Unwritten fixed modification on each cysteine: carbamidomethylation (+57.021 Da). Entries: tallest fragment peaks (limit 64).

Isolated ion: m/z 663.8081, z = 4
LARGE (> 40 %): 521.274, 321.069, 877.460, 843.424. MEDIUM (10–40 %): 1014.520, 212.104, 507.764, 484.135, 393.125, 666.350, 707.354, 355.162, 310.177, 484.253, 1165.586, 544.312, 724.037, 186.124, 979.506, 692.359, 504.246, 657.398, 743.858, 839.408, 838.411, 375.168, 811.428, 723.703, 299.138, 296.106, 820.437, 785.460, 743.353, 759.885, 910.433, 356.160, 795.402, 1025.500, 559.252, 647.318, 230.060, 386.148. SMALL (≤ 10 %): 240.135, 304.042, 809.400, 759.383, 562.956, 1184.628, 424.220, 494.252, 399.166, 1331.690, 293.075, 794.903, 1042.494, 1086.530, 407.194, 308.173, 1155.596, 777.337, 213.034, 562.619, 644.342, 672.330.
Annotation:
310.177	y2 +YK
424.220	y3 +N
521.274	y4 +P
707.354	y5 +W
820.437	y6 +L
877.460	y7 +G
1014.520	y8 +H
507.764	y8++
1184.628	y10 +GI
1331.690	y11 +F
666.350	y11++
759.383	y13++ +AD
794.903	y14++ +A
843.424	y15++ +P
562.619	y15+++
979.506	y18++ +SGK
723.703	y20+++ +PN
321.069	b2 +CC
484.135	b3 +Y
407.194	y3-NH3
504.246	y4-NH3
293.075	a2
186.124	internal GK
212.104	internal PN
240.135	internal PAA
299.138	internal PNS
308.173	internal GIH
355.162	internal PAAD
356.160	internal PNSG
375.168	internal YPN
484.253	internal PNSGK
494.252	internal HGLW
559.252	internal PAADFG
562.956	y15+++ M+1
724.037	y20+++ M+1
759.885	y13++ M+1
795.402	y14++ M+1
Best match: CCYPNSGKPAADFGIHGLWPNYK
Confidence: 0.99
Not ruled out: none close
Modified residues: only the fixed ones | Mass error: -0.6 ppm | Bonds covered: 15 of 22 | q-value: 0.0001 | Neutral mass: 2651.203 Da

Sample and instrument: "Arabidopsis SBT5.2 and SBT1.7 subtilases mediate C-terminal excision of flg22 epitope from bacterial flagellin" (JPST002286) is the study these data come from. Sample details: organism: Arabidopsis thaliana; strain: Columbia; material: submerged culture medium; genotype: wild type; medium: B5 liquid medium with 1% sucrose; extract: Lys-C/trypsin digest. Proteins were proteolysed with trypsin. Instrument: Q Exactive; fragmentation: HCD.